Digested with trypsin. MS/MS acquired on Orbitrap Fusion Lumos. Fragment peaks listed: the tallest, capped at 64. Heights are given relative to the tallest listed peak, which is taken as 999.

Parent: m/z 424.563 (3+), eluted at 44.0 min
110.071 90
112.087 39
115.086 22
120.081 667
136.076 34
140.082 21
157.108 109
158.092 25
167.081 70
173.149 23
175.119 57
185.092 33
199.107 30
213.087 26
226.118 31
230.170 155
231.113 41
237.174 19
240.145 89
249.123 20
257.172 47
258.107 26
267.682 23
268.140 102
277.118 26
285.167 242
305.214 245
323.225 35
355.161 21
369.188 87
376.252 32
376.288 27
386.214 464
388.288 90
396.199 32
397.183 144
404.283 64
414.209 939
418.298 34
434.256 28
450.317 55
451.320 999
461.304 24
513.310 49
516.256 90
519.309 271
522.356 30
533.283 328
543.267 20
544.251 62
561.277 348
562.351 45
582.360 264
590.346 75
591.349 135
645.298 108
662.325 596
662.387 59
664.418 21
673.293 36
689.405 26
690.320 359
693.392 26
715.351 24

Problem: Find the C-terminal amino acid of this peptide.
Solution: Lysine, symbol K.

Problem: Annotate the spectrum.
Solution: y1 +K(+304.21) at 451.320, y2 +M at 582.360, b2 +RQ at 285.167, b3 +E at 414.209, b4 +F at 561.277, b5 +E at 690.320, y3-H2O at 693.392, b2-NH3 at 268.140, b3-H2O at 396.199, b3-NH3 at 397.183, b4-H2O at 543.267, b4-NH3 at 544.251, b5-NH3 at 673.293, a2 at 257.172, a3 at 386.214, a4 at 533.283, a5 at 662.325, int(EF-CO) at 249.123, int(QE) at 258.107, int(EF) at 277.118, immonium R-NH3 at 112.087, immonium F at 120.081, tag ion at 305.214

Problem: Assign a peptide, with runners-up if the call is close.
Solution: RQEFEMK(+304.21)
Confidence in the match: 99%
Could also be: -

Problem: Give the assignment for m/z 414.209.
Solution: At m/z 414.209 the ion is b3, which denotes the first 3 residues (RQE), charge 1+.

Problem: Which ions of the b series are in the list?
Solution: b2, b3, b4 and b5.